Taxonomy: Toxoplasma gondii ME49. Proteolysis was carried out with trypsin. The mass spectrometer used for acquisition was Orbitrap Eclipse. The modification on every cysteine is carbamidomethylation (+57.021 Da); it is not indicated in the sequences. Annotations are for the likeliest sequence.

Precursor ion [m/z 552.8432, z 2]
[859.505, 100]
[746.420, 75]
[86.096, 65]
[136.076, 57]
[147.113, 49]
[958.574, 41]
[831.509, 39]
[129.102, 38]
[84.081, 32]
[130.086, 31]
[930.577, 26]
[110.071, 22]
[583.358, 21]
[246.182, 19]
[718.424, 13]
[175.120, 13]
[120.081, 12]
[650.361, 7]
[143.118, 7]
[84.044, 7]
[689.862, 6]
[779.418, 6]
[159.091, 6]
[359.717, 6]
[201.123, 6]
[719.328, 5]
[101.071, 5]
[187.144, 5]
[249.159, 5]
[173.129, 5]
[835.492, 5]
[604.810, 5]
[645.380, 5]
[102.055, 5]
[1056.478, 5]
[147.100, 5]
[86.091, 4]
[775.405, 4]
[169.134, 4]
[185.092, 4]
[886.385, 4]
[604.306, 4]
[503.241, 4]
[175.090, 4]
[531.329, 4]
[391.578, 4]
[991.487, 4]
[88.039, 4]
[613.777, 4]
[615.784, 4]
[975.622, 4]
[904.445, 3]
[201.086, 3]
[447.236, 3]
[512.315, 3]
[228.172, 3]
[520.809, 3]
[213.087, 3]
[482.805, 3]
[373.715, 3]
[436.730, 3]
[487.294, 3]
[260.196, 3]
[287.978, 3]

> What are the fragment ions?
{"imm. E-18": 84.04, "imm. K-17": 84.08, "imm. L/I": 86.10, "imm. E": 102.06, "y1-18": 129.10, "y1-17": 130.09, "imm. Y": 136.08, "y1": 147.11, "y2-18": 228.17, "y2": 246.18, "b6^2+": 373.72, "y8-18^2+": 487.29, "b4": 512.32, "b5": 583.36, "a6": 718.42, "b6": 746.42, "a7": 831.51, "y7": 835.49, "b7": 859.51, "a8": 930.58, "b8": 958.57}

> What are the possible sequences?
LREIAYLVK
How sure: 99%

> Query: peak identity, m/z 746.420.
The peak at m/z 746.420 belongs to b6, i.e. the first 6 residues (LREIAY), charge 1+.